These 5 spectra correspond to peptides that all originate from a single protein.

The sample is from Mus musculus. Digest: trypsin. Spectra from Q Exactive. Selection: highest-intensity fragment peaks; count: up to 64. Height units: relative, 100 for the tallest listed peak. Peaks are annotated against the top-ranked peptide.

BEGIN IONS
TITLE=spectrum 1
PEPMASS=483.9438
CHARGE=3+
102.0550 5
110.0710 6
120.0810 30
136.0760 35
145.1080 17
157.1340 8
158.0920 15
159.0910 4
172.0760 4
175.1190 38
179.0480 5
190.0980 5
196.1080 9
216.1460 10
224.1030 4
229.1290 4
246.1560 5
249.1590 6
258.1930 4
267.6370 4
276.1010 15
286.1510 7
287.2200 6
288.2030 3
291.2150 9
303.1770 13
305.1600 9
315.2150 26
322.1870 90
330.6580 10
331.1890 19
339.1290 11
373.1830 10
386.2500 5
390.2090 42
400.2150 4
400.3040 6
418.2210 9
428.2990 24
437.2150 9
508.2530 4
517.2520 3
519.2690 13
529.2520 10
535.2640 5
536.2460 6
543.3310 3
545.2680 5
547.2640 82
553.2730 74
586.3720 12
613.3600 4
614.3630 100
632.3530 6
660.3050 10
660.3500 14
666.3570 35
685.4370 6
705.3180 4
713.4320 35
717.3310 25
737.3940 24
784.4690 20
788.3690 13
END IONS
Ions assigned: 175.1190 y1+ +R; 246.1560 y2+ +A; 303.1770 y3+ +G; 390.2090 y4+ +S; 553.2730 y5+ +Y; 666.3570 y6+ +L; 737.3940 y7+ +A; 216.1460 b1+ +(itraq4)-A; 315.2150 b2+ +V; 428.2990 b3+ +L; 614.3630 b5+ +GE; 713.4320 b6+ +V; 784.4690 b7+ +A; 158.0920 y1-NH3+; 229.1290 y2-NH3+; 286.1510 y3-NH3+; 373.1830 y4-NH3+; 535.2640 y5-H2O+; 536.2460 y5-NH3+; 287.2200 a2+; 400.3040 a3+; 586.3720 a5+; 685.4370 a6+; 102.0550 Imm-E; 136.0760 Imm-Y; 145.1080 intact tag
Match: (itraq4)-AVLGEVALYSGAR (prob. 99%)

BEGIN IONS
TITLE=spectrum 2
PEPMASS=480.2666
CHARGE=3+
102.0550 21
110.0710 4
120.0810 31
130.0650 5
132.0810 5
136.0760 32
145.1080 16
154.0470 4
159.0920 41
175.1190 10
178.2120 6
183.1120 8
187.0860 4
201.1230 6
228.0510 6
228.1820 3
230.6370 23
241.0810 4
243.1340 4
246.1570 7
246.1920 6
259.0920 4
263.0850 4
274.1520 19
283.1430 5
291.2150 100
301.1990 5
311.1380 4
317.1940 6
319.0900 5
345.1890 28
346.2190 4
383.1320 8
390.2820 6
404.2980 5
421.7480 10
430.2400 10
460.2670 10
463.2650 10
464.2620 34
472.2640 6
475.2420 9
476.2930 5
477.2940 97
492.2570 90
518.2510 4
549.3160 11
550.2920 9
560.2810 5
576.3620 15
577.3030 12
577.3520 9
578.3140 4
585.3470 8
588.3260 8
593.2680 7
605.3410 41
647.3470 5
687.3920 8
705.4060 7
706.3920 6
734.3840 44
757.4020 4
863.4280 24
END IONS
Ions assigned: 291.2150 y1+ +K(itraq4); 477.2940 y2+ +W; 576.3620 y3+ +V; 705.4060 y4+ +E; 274.1520 b1+ +(itraq4)-E; 345.1890 b2+ +A; 492.2570 b3+ +F; 605.3410 b4+ +L; 734.3840 b5+ +E; 863.4280 b6+ +E; 460.2670 y2-NH3+; 230.6370 y2-NH3++; 687.3920 y4-H2O+; 246.1570 a1+; 317.1940 a2+; 464.2620 a3+; 706.3920 a5+; 241.0810 EE-H2O internal; 243.1340 LE internal; 259.0920 EE internal; 102.0550 Imm-E; 120.0810 Imm-F; 159.0920 Imm-W; 145.1080 intact tag
Match: (itraq4)-EAFLEEVWK(itraq4) (prob. 99%)

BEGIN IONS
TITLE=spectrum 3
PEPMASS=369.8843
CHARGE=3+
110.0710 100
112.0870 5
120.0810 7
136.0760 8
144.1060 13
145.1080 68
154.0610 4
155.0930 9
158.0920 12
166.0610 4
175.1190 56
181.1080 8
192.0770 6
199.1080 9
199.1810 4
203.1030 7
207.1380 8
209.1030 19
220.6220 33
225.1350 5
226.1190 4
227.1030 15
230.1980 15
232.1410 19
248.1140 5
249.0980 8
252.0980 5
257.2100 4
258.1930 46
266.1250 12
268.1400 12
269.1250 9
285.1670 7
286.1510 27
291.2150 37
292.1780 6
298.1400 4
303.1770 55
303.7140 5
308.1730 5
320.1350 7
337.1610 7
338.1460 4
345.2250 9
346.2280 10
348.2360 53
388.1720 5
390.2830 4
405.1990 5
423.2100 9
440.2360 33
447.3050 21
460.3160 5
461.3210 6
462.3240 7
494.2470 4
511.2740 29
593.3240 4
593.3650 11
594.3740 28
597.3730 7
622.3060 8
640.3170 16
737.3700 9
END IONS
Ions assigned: 175.1190 y1+ +R; 303.1770 y2+ +Q; 440.2360 y3+ +H; 220.6220 y3++; 511.2740 y4+ +A; 640.3170 y5+ +E; 737.3700 y6+ +P; 258.1930 b1+ +(itraq4)-I; 597.3730 b4+ +LPE; 158.0920 y1-NH3+; 285.1670 y2-H2O+; 286.1510 y2-NH3+; 423.2100 y3-NH3+; 494.2470 y4-NH3+; 622.3060 y5-H2O+; 230.1980 a1+; 181.1080 AH-CO internal; 199.1080 PE-CO internal; 209.1030 AH internal; 227.1030 PE internal; 266.1250 HQ internal; 298.1400 PEA internal; 320.1350 EAH-H2O internal; 337.1610 AHQ internal; 338.1460 EAH internal; 110.0710 Imm-H; 112.0870 Imm-R-NH3; 145.1080 intact tag
Match: (itraq4)-ILPEAHQR (prob. 99%)

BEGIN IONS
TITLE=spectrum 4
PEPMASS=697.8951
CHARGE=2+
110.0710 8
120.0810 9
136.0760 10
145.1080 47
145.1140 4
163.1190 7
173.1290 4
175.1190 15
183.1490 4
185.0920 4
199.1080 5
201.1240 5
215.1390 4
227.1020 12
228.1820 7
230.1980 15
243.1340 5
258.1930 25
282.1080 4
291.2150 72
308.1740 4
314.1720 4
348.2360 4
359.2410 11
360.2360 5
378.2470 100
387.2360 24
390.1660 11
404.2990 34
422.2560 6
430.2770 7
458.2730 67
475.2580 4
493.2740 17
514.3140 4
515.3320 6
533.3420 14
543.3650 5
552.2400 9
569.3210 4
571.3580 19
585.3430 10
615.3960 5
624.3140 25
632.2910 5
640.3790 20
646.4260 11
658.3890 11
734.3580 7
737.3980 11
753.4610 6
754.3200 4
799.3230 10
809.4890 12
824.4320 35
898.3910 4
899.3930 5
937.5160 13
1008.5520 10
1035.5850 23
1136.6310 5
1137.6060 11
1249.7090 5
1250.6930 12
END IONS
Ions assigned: 291.2150 y1+ +K(itraq4); 378.2470 y2+ +S; 493.2740 y3+ +D; 624.3140 y4+ +M; 737.3980 y5+ +I; 824.4320 y6+ +S; 937.5160 y7+ +I; 1008.5520 y8+ +A; 258.1930 b1+ +(itraq4)-L; 387.2360 b2+ +E; 458.2730 b3+ +A; 571.3580 b4+ +I; 658.3890 b5+ +S; 360.2360 y2-H2O+; 640.3790 b5-H2O+; 753.4610 b6-H2O+; 230.1980 a1+; 359.2410 a2+; 430.2770 a3+; 543.3650 a4+; 173.1290 IS-CO internal; 201.1240 IS internal; 314.1720 EAI internal; 145.1080 intact tag
Match: (itraq4)-LEAISIMDSK(itraq4) (prob. 99%)

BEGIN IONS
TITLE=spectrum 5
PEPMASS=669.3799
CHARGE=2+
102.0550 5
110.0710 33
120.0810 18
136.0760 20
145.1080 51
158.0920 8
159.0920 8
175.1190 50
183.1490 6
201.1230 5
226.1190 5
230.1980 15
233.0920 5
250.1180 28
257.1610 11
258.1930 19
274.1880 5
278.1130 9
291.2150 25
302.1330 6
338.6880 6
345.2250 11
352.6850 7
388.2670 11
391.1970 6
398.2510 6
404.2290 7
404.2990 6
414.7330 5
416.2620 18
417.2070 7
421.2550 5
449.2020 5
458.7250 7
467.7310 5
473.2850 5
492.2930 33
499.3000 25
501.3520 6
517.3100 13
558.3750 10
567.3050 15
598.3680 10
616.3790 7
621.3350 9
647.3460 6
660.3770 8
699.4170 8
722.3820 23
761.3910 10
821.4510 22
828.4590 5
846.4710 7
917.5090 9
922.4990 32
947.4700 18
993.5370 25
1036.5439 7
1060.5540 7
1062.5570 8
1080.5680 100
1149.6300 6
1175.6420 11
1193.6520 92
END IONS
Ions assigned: 175.1190 y1+ +R; 274.1880 y2+ +V; 421.2550 y3+ +F; 492.2930 y4+ +A; 621.3350 y5+ +E; 722.3820 y6+ +T; 821.4510 y7+ +V; 922.4990 y8+ +T; 993.5370 y9+ +A; 1080.5680 y10+ +S; 258.1930 b1+ +(itraq4)-L; 345.2250 b2+ +S; 416.2620 b3+ +A; 517.3100 b4+ +T; 616.3790 b5+ +V; 846.4710 b7+ +TE; 917.5090 b8+ +A; 158.0920 y1-NH3+; 257.1610 y2-NH3+; 404.2290 y3-NH3+; 1062.5570 y10-H2O+; 398.2510 b3-H2O+; 499.3000 b4-H2O+; 598.3680 b5-H2O+; 699.4170 b6-H2O+; 828.4590 b7-H2O+; 230.1980 a1+; 388.2670 a3+; 660.3770 p-H2O++; 201.1230 TV internal; 302.1330 TEA internal; 449.2020 TEAF internal; 102.0550 Imm-E; 120.0810 Imm-F; 145.1080 intact tag
Match: (itraq4)-LSATVTEAFVR (prob. 99%)

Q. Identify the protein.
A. Valine--tRNA ligase (Vars1, Q9Z1Q9).

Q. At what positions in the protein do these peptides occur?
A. AVLGEVALYSGAR (202-214), EAFLEEVWK (409-417), LSATVTEAFVR (450-460), LEAISIMDSK (608-617), ILPEAHQR (699-706).

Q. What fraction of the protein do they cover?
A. Covered residues: 51/1263 (4%).